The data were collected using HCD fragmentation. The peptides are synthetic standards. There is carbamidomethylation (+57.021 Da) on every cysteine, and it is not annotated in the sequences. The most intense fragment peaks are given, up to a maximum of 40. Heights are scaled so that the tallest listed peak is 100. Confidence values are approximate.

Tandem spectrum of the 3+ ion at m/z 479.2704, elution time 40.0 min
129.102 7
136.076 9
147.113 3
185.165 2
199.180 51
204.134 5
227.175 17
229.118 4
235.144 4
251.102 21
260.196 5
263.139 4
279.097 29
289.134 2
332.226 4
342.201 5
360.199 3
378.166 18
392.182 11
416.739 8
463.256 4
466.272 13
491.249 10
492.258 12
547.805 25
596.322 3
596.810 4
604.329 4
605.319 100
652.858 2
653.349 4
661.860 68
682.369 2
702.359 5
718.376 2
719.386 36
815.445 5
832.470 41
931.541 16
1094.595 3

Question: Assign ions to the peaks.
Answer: y1 (147.113); y2 (204.134); y3 (332.226); y4 (492.258); y6 (719.386); y6^2 (360.199); y7 (832.470); y7^2 (416.739); y8 (931.541); y8^2 (466.272); y9 (1094.595); y9^2 (547.805); y10^2 (605.319); y11^2 (661.860); b2 (227.175); b3 (342.201); b5 (604.329); y1-H2O (129.102); y6-NH3 (702.359); y7-NH3 (815.445); y10-NH3^2 (596.810); y11-H2O^2 (652.858); y11-NH3^2 (653.349); a2 (199.180); int. LD (229.118); int. YV-CO (235.144); int. DY-CO (251.102); int. YV (263.139); int. DY (279.097); int. CK (289.134); int. DYV (378.166); int. LDY (392.182); int. LDYV (491.249); Y immonium (136.076)

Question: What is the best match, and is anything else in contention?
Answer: ILDYVINLCKGK (0.99)

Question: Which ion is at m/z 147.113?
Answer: m/z 147.113 is labelled y1, which refers to the last residue (K), charge 1+.

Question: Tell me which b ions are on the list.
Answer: b2, b3 and b5.

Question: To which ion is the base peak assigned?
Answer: Ion y10^2 is the peak at m/z 605.319: the last 10 residues (DYVINLCKGK), charge 2+.